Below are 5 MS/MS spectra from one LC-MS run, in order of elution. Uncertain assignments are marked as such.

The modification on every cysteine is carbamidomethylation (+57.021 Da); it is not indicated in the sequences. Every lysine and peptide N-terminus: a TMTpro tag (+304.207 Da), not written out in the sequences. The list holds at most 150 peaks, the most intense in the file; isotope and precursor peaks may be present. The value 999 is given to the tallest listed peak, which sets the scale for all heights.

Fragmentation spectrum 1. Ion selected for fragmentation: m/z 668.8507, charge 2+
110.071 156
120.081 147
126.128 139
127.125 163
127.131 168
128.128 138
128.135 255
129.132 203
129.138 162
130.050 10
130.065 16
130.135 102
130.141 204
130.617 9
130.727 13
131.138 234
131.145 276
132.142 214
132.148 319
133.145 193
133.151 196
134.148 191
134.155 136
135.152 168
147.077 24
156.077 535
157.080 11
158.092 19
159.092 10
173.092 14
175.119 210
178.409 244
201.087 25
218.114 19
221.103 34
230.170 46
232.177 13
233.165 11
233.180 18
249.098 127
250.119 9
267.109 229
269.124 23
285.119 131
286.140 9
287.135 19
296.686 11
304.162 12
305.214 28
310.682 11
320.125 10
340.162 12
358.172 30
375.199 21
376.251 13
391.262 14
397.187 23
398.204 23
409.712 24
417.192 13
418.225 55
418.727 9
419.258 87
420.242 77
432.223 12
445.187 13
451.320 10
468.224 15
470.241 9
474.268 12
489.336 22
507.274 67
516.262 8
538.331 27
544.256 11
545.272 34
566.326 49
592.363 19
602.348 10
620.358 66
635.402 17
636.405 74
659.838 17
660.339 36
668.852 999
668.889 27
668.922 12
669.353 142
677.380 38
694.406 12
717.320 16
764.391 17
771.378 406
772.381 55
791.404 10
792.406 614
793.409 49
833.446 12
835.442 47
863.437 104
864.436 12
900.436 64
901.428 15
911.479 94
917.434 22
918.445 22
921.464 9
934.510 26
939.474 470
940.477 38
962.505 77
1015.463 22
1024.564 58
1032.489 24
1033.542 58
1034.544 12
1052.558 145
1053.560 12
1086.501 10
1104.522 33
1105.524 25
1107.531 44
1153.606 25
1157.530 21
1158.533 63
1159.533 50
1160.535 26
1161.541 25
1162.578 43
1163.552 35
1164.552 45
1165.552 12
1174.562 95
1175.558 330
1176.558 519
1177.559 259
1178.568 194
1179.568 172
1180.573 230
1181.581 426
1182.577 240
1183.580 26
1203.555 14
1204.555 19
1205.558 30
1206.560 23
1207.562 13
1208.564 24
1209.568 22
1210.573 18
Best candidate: NFE(-18.01)WVAER, probability 0.90
PTMs: dehydration on E3
Backbone bonds with an ion: 6 of 7
Precursor neutral mass: 1335.687 Da
Matched peaks:
| m/z | ion |
|---|---|
| 120.081 | Imm-F |
| 126.128 | reporter |
| 127.125 | reporter |
| 127.131 | reporter |
| 128.128 | reporter |
| 128.135 | reporter |
| 129.132 | reporter |
| 129.138 | reporter |
| 130.135 | reporter |
| 130.141 | reporter |
| 131.138 | reporter |
| 131.145 | reporter |
| 132.142 | reporter |
| 132.148 | reporter |
| 133.145 | reporter |
| 133.151 | reporter |
| 134.148 | reporter |
| 134.155 | reporter |
| 135.152 | reporter |
| 158.092 | y1-NH3 |
| 159.092 | Imm-W |
| 175.119 | y1 |
| 287.135 | y2-NH3 |
| 304.162 | y2 |
| 305.214 | intact tag |
| 358.172 | y3-NH3 |
| 375.199 | y3 |
| 391.262 | a1 |
| 419.258 | b1 |
| 474.268 | y4 |
| 538.331 | a2 |
| 566.326 | b2 |
| 668.852 | precursor²⁺ |
| 669.353 | precursor²⁺ isotope |
| 771.378 | y6 |
| 772.381 | y6 isotope |
| 835.442 | a4 |
| 863.437 | b4 |
| 864.436 | b4 isotope |
| 900.436 | y7-H2O |
| 901.428 | y7-NH3 |
| 934.510 | a5 |
| 962.505 | b5 |
| 1033.542 | b6 |
| 1034.544 | b6 isotope |
| 1162.578 | b7 |

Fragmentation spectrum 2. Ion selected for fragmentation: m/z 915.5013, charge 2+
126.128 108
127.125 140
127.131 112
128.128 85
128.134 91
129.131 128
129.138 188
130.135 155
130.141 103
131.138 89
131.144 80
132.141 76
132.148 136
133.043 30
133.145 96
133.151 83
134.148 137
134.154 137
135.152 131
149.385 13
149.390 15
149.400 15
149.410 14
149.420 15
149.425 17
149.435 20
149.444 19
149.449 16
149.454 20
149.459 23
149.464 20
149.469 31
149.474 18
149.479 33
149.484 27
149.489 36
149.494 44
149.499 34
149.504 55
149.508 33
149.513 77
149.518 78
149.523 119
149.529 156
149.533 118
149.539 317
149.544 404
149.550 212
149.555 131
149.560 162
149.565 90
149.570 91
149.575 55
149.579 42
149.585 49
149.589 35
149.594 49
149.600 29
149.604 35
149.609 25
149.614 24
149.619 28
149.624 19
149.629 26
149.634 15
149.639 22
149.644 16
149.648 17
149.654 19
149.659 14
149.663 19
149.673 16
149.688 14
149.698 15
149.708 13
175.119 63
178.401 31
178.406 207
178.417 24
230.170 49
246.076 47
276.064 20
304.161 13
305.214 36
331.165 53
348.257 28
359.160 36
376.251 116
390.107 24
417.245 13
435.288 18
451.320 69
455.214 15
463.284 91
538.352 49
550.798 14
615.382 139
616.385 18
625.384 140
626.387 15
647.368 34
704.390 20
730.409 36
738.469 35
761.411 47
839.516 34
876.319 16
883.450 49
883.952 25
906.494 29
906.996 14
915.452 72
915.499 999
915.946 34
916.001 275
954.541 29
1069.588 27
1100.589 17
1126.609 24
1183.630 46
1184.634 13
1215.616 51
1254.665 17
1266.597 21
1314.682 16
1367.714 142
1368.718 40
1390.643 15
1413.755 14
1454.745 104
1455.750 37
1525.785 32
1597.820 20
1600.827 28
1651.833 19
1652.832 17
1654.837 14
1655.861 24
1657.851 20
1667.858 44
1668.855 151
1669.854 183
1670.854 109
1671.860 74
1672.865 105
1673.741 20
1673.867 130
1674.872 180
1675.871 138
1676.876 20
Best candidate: ASP(+15.99)AGGPLEDVVIER, probability 0.90
PTMs: oxidation on P3
Backbone bonds with an ion: 12 of 14
Precursor neutral mass: 1828.988 Da
Matched peaks:
| m/z | ion |
|---|---|
| 126.128 | reporter |
| 127.125 | reporter |
| 127.131 | reporter |
| 128.128 | reporter |
| 128.134 | reporter |
| 129.131 | reporter |
| 129.138 | reporter |
| 130.135 | reporter |
| 130.141 | reporter |
| 131.138 | reporter |
| 131.144 | reporter |
| 132.141 | reporter |
| 132.148 | reporter |
| 133.145 | reporter |
| 133.151 | reporter |
| 134.148 | reporter |
| 134.154 | reporter |
| 135.152 | reporter |
| 175.119 | y1 |
| 304.161 | y2 |
| 305.214 | intact tag |
| 348.257 | a1 |
| 376.251 | b1 |
| 417.245 | y3 |
| 435.288 | a2 |
| 463.284 | b2 |
| 615.382 | y5 |
| 616.385 | y5 isotope |
| 647.368 | b4 |
| 704.390 | b5 |
| 730.409 | y6 |
| 761.411 | b6 |
| 906.494 | precursor-H2O²⁺ |
| 906.996 | precursor-H2O²⁺ isotope |
| 915.499 | precursor²⁺ |
| 916.001 | precursor²⁺ isotope |
| 1069.588 | y9 |
| 1100.589 | b9 |
| 1126.609 | y10 |
| 1183.630 | y11 |
| 1184.634 | y11 isotope |
| 1215.616 | b10 |
| 1254.665 | y12 |
| 1314.682 | b11 |
| 1367.714 | y13 |
| 1368.718 | y13 isotope |
| 1413.755 | b12 |
| 1454.745 | y14 |
| 1455.750 | y14 isotope |

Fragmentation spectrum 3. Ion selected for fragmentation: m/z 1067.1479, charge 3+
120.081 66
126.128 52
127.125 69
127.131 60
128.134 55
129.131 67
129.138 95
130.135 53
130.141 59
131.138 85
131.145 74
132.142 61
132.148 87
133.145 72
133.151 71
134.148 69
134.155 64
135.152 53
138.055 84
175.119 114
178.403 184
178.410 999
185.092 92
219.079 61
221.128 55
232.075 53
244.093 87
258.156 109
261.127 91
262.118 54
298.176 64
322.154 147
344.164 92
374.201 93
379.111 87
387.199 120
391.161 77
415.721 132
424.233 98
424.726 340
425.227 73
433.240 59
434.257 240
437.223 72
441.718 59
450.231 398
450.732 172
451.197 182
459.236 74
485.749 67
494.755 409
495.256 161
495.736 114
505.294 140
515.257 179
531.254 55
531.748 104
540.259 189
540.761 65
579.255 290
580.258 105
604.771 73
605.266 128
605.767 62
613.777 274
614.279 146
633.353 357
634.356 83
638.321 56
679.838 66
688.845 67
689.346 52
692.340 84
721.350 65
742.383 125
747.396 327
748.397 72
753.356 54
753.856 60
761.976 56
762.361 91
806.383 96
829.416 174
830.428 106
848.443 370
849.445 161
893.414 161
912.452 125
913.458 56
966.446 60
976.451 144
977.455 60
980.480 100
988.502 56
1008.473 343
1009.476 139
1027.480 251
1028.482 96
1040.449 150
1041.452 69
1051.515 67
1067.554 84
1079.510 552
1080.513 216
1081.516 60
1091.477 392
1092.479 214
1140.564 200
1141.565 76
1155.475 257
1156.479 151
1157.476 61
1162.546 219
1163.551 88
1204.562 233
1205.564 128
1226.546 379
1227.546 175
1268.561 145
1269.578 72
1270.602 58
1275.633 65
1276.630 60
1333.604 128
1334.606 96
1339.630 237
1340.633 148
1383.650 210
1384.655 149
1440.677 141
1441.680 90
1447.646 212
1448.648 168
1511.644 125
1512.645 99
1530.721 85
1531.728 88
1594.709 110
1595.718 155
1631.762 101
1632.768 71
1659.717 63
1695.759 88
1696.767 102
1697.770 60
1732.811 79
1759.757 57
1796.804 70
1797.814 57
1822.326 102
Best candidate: EAQNTCAM(+15.99)LTTFNEIDM(+31.99)SNIQEMR, probability 0.50; else EAQNTCAM(+15.99)LTTFNEIDMSNIQEM(+31.99)R, probability 0.35
These differ only in where the modification sits.
Precursor neutral mass: 3198.422 Da
Matched peaks for the first candidate:
| m/z | ion |
|---|---|
| 120.081 | Imm-F |
| 126.128 | reporter |
| 127.125 | reporter |
| 127.131 | reporter |
| 128.134 | reporter |
| 129.131 | reporter |
| 129.138 | reporter |
| 130.135 | reporter |
| 130.141 | reporter |
| 131.138 | reporter |
| 131.145 | reporter |
| 132.142 | reporter |
| 132.148 | reporter |
| 133.145 | reporter |
| 133.151 | reporter |
| 134.148 | reporter |
| 134.155 | reporter |
| 135.152 | reporter |
| 175.119 | y1 |
| 379.111 | internal-CAM(+15.99) |
| 391.161 | internal-FNE |
| 434.257 | b1 |
| 505.294 | b2 |
| 633.353 | b3 |
| 634.356 | b3 isotope |
| 747.396 | b4 |
| 748.397 | b4 isotope |
| 848.443 | b5 |
| 849.445 | b5 isotope |
| 980.480 | a6 |
| 1008.473 | b6 |
| 1009.476 | b6 isotope |
| 1040.449 | y8 |
| 1041.452 | y8 isotope |
| 1051.515 | a7 |
| 1079.510 | b7 |
| 1080.513 | b7 isotope |
| 1081.516 | b7 2nd isotope |
| 1155.475 | y9 |
| 1156.479 | y9 isotope |
| 1157.476 | y9 2nd isotope |
| 1162.546 | b8-CH4SO |
| 1163.551 | b8-CH4SO isotope |
| 1226.546 | b8 |
| 1227.546 | b8 isotope |
| 1268.561 | y10 |
| 1275.633 | b9-CH4SO |
| 1276.630 | b9-CH4SO isotope |
| 1339.630 | b9 |
| 1340.633 | b9 isotope |
| 1440.677 | b10 |
| 1441.680 | b10 isotope |
| 1511.644 | y12 |
| 1512.645 | y12 isotope |
| 1759.757 | y14 |

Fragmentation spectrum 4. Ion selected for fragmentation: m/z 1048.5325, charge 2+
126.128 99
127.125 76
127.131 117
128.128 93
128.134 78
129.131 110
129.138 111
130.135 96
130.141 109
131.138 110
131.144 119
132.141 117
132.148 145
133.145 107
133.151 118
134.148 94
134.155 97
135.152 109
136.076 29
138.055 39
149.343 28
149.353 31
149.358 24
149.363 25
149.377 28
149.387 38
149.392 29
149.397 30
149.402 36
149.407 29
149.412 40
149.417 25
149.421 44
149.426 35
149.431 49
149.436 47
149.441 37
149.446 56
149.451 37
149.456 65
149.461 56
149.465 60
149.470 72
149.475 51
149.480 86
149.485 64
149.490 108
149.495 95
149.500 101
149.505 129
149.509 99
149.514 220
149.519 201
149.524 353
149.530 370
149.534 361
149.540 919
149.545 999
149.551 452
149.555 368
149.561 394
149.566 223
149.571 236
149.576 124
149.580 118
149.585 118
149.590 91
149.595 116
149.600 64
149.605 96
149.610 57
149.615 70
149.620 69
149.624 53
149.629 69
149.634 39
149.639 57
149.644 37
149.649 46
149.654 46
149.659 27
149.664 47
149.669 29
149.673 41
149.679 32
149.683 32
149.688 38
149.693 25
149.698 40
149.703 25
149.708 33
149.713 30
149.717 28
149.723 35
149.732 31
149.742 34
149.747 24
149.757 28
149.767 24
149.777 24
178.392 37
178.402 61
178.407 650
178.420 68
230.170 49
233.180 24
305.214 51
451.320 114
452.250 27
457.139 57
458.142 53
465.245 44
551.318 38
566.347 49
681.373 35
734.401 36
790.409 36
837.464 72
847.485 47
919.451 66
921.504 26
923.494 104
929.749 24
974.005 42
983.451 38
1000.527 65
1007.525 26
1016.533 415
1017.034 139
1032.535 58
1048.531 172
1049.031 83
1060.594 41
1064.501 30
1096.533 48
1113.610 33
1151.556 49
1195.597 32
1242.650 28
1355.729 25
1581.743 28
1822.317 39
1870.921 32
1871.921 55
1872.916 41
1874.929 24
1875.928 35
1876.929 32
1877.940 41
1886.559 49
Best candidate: CM(+15.99)ELELYGVDDK, probability 0.35
Precursor neutral mass: 2095.050 Da
Matched peaks:
| m/z | ion |
|---|---|
| 126.128 | reporter |
| 127.125 | reporter |
| 127.131 | reporter |
| 128.128 | reporter |
| 128.134 | reporter |
| 129.131 | reporter |
| 129.138 | reporter |
| 130.135 | reporter |
| 130.141 | reporter |
| 131.138 | reporter |
| 131.144 | reporter |
| 132.141 | reporter |
| 132.148 | reporter |
| 133.145 | reporter |
| 133.151 | reporter |
| 134.148 | reporter |
| 134.155 | reporter |
| 135.152 | reporter |
| 136.076 | Imm-Y |
| 305.214 | intact tag |
| 451.320 | y1 |
| 465.245 | b1 |
| 566.347 | y2 |
| 681.373 | y3 |
| 790.409 | b4-CH4SO |
| 837.464 | y5 |
| 919.451 | b5-CH4SO |
| 983.451 | b5 |
| 1000.527 | y6 |
| 1016.533 | precursor-CH4SO²⁺ |
| 1017.034 | precursor-CH4SO²⁺ isotope |
| 1032.535 | b6-CH4SO |
| 1048.531 | precursor²⁺ |
| 1049.031 | precursor²⁺ isotope |
| 1096.533 | b6 |
| 1113.610 | y7 |
| 1195.597 | b7-CH4SO |
| 1242.650 | y8 |
| 1355.729 | y9 |
| 1581.743 | b11-CH4SO |

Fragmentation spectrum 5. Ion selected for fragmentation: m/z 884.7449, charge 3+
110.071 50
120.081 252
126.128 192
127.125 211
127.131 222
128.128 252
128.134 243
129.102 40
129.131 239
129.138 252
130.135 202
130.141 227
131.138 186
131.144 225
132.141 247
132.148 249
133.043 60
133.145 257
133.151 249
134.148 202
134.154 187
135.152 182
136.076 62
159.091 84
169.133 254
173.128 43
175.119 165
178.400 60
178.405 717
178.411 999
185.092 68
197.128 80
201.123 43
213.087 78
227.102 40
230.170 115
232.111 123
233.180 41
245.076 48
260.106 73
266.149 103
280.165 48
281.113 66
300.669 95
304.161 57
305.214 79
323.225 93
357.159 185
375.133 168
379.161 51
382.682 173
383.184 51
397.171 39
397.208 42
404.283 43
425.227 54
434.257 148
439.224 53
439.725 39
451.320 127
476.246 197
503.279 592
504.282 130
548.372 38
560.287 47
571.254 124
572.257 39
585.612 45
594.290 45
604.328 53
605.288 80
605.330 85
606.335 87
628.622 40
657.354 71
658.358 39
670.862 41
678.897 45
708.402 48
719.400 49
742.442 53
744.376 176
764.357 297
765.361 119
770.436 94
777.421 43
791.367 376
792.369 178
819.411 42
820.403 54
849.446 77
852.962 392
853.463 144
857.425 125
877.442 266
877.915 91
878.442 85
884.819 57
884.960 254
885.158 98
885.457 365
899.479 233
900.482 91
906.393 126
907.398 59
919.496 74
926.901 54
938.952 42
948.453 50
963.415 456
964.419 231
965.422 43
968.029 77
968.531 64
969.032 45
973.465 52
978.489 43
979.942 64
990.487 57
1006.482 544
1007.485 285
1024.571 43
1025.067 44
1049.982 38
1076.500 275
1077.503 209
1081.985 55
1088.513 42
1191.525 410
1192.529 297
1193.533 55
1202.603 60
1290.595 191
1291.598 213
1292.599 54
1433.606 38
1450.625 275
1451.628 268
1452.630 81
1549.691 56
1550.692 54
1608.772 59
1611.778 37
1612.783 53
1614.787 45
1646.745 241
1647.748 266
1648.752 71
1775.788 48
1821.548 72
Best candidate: ECP(+15.99)GIEPVCVDLGDWEATER, probability 0.75
Precursor neutral mass: 2651.213 Da
Matched peaks:
| m/z | ion |
|---|---|
| 126.128 | reporter |
| 127.125 | reporter |
| 127.131 | reporter |
| 128.128 | reporter |
| 128.134 | reporter |
| 129.131 | reporter |
| 129.138 | reporter |
| 130.135 | reporter |
| 130.141 | reporter |
| 131.138 | reporter |
| 131.144 | reporter |
| 132.141 | reporter |
| 132.148 | reporter |
| 133.043 | Imm-C(cam) |
| 133.145 | reporter |
| 133.151 | reporter |
| 134.148 | reporter |
| 134.154 | reporter |
| 135.152 | reporter |
| 159.091 | Imm-W |
| 175.119 | y1 |
| 304.161 | y2 |
| 305.214 | intact tag |
| 357.159 | internal-PVC |
| 375.133 | internal-CVD |
| 397.208 | internal-GIEP |
| 434.257 | b1 |
| 476.246 | y4 |
| 571.254 | internal-PVCVD |
| 572.257 | internal-PVCVD isotope |
| 594.290 | b2 |
| 605.288 | y5 |
| 764.357 | b4 |
| 765.361 | b4 isotope |
| 791.367 | y6 |
| 792.369 | y6 isotope |
| 849.446 | a5 |
| 877.442 | b5 |
| 878.442 | b5 isotope |
| 906.393 | y7 |
| 907.398 | y7 isotope |
| 963.415 | y8 |
| 964.419 | y8 isotope |
| 965.422 | y8 2nd isotope |
| 978.489 | a6 |
| 1006.482 | b6 |
| 1007.485 | b6 isotope |
| 1076.500 | y9 |
| 1077.503 | y9 isotope |
| 1191.525 | y10 |
| 1192.529 | y10 isotope |
| 1193.533 | y10 2nd isotope |
| 1202.603 | b8 |
| 1290.595 | y11 |
| 1291.598 | y11 isotope |
| 1292.599 | y11 2nd isotope |
| 1433.606 | y12-NH3 |
| 1450.625 | y12 |
| 1451.628 | y12 isotope |
| 1452.630 | y12 2nd isotope |
| 1549.691 | y13 |
| 1550.692 | y13 isotope |
| 1646.745 | y14 |
| 1647.748 | y14 isotope |
| 1648.752 | y14 2nd isotope |
| 1775.788 | y15 |

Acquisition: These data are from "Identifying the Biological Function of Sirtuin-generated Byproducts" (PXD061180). Sample source (organism): Homo sapiens. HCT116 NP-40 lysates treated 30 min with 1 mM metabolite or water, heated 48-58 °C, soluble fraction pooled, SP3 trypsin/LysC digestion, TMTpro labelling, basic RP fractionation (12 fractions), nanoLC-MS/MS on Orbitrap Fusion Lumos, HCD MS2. Sample details: strain: HCT116; material: cell lysate; extract: soluble fraction after 48-58 °C heat gradient; multiplexed treatments: water control, O-acetyl-ADP-ribose, ADP-ribose, nicotinamide, NAD, AMP (1 mM each). The protease here was trypsin. These are HCD spectra acquired on Orbitrap Fusion Lumos.